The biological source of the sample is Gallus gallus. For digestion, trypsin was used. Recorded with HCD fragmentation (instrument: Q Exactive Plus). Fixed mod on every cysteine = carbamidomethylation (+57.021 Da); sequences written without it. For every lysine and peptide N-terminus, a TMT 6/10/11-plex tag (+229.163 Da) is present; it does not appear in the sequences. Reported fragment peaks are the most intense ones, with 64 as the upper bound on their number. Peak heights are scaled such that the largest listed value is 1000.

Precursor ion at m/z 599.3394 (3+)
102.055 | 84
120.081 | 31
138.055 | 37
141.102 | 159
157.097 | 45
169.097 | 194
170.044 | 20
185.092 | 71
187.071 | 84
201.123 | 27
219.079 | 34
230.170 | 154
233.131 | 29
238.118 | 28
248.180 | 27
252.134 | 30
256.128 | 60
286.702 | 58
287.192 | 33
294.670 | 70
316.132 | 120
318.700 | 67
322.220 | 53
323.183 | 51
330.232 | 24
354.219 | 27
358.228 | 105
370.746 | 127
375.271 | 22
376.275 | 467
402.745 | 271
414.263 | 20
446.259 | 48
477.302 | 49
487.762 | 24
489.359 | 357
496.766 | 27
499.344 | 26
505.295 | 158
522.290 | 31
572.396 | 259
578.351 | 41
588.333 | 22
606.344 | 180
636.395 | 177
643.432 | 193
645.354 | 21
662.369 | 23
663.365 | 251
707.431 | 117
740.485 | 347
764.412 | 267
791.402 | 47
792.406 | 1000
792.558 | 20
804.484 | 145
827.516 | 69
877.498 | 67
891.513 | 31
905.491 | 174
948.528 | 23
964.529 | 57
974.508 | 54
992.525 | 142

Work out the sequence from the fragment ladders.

For the precursor at m/z 599.3394 in charge state 3+, the neutral mass is 1794.996 Da.

y ladder, read from the C-terminal end, beginning with water plus a proton (19.018):
y1 376.275: +357.257 = K(+229.16)
y2 489.359: +113.084 = L/I
y3 636.395: +147.036 = M(+15.99)
y4 707.431: +71.036 = A
y5 804.484: +97.053 = P
y6 891.513: +87.029 = S
Interval from the last y ion to the full peptide (MH+): 904.49 = an open gap

b ions in order from the N-terminus, measured from a proton (1.007):
b1 287.192: +286.185 = G with the terminal +229.16
b2 358.228: +71.036 = A
b3 505.295: +147.067 = F
b4 606.344: +101.049 = T
b5 663.365: +57.021 = G
b6 792.406: +129.041 = E
b7 905.491: +113.085 = L/I
b8 992.525: +87.034 = S

The peptide in the match is GAFTGEISPAM[Oxidation]IK, at 1794.996 Da by calculation. Caveat: nothing in these steps tells L from I.

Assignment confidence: 99%
Fragment matches:
- 792.406: b6
- 376.275: y1
- 489.359: y2
- 740.485: y5-CH4SO
- 402.745: y5²⁺
- 764.412: a6
- 572.396: y3-CH4SO
- 663.365: b5
- 169.097: internal PA
- 643.432: y4-CH4SO
- 606.344: b4
- 636.395: y3
- 905.491: b7
- 141.102: internal PA-CO
- 505.295: b3
- 230.170: cleaved tag
- 804.484: y5
- 992.525: b8
- 370.746: y5-CH4SO²⁺
- 316.132: internal PAM[Oxidation]
- 707.431: y4
- 358.228: b2
- 102.055: immonium E
- 187.071: internal GE
- 185.092: internal SP
- 827.516: y6-CH4SO
- 877.498: a7
- 318.700: y3²⁺
- 256.128: internal SPA
- 286.702: y3-CH4SO²⁺
- 964.529: a8
- 974.508: b8-H2O
- 322.220: y4-CH4SO²⁺
- 477.302: a3
- 446.259: y6²⁺
- 157.097: internal SP-CO
- 578.351: a4
- 219.079: internal AM[Oxidation]
- 287.192: b1
- 891.513: y6
- 120.081: immonium F
- 238.118: internal SPA-H2O
- 201.123: internal IS
- 354.219: y4²⁺
- 330.232: a2
- 588.333: b4-H2O
- 645.354: b5-H2O
- 414.263: y6-CH4SO²⁺